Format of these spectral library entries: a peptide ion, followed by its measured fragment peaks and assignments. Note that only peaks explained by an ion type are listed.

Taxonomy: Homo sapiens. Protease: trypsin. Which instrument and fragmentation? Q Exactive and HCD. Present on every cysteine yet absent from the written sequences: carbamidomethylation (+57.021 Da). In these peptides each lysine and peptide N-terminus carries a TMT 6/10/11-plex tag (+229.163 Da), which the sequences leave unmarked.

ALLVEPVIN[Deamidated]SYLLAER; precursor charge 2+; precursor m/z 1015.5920
136.076 0.065 "immonium Y"
158.092 0.044 "y1-NH3"
169.133 0.051 "internal PV-CO"
175.119 0.289 "y1"
197.129 0.072 "internal PV"
230.170 0.521 "whole tag"
273.212 0.199 "a1"
301.208 0.595 "b1"
364.187 0.069 "internal SYL"
375.199 0.050 "y3"
386.296 0.180 "a2"
414.292 0.715 "b2"
479.213 0.043 "internal IN[Deamidated]SY"
499.381 0.143 "a3"
527.376 0.717 "b3"
598.451 0.048 "a4"
626.444 0.399 "b4"
727.493 0.082 "a5"
755.487 0.459 "b5"
851.463 1.000 "y7"
949.472 0.047 "y8-NH3"
951.610 0.056 "b7"
952.609 0.060 "b7 M+1"
966.490 0.313 "y8"
1079.577 0.043 "y9"
1275.696 0.274 "y11"
1404.741 0.077 "y12"
1405.743 0.083 "y12 M+1"
1503.805 0.077 "y13"
1504.809 0.108 "y13 M+1"
Probability: 99%

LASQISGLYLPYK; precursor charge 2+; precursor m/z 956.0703
136.076 0.097 "immonium Y"
230.171 0.827 "whole tag"
315.260 0.224 "a1"
343.255 0.352 "b1"
376.277 0.431 "y1"
386.298 0.068 "a2"
414.293 0.251 "b2"
473.331 0.054 "a3"
483.314 0.037 "b3-H2O"
501.325 0.190 "b3"
539.341 0.071 "y2"
601.390 0.133 "a4"
611.374 0.105 "b4-H2O"
629.384 0.446 "b4"
636.394 1.000 "y3"
714.473 0.052 "a5"
742.468 0.213 "b5"
749.479 0.201 "y4"
829.499 0.133 "b6"
868.510 0.061 "b7-H2O"
886.522 0.263 "b7"
912.541 0.092 "y5"
971.614 0.095 "a8"
999.606 0.302 "b8"
1082.649 0.056 "y7"
1134.679 0.051 "a9"
1162.672 0.207 "b9"
1169.686 0.072 "y8"
1275.756 0.120 "b10"
Probability: 99%